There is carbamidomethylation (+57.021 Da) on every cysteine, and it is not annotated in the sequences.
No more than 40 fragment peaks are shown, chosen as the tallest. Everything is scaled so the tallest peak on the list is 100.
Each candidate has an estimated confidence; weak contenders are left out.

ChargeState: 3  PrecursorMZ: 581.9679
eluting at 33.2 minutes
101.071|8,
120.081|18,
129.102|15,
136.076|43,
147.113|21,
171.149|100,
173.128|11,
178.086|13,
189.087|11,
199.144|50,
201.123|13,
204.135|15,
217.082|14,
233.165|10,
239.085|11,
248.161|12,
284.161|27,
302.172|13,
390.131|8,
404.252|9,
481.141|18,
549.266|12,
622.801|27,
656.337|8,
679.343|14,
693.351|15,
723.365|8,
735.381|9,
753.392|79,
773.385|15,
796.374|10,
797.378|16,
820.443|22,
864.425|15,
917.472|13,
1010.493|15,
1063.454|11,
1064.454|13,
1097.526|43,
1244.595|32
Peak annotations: 101.071 -> Q immonium, 120.081 -> F immonium, 129.102 -> y1-H2O, 147.113 -> y1, 171.149 -> a2, 173.128 -> int. VT-CO, 189.087 -> int. TS, 199.144 -> b2, 201.123 -> int. VT, 204.135 -> y2, 217.082 -> int. SE, 284.161 -> int. TSL-H2O, 302.172 -> int. TSL, 404.252 -> y4, 549.266 -> y10++, 622.801 -> y11++, 656.337 -> y6, 679.343 -> y12++, 735.381 -> y7-H2O, 753.392 -> y7, 773.385 -> y14++, 864.425 -> y8-NH3, 1010.493 -> y9, 1097.526 -> y10, 1244.595 -> y11
Call: VVTSLFSEQPHDSLGK
Confidence: confident, 99%
Close rivals: n/a
Modified residues: none
Molecular formula: C77H122N20O26
Monoisotopic mass: 1742.8839 Da
Explained intensity: 73%
Cleavages seen: 10 of 15
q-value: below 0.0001
Order not fixed by the main ion series: T3-S4, E8-Q9, H11-D12, S13-L14

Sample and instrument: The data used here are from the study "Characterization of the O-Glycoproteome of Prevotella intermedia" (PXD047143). Sample species: Prevotella intermedia ATCC 25611 = DSM 20706. Peptides were generated by digestion with trypsin. The peptides were measured on Orbitrap Fusion Lumos.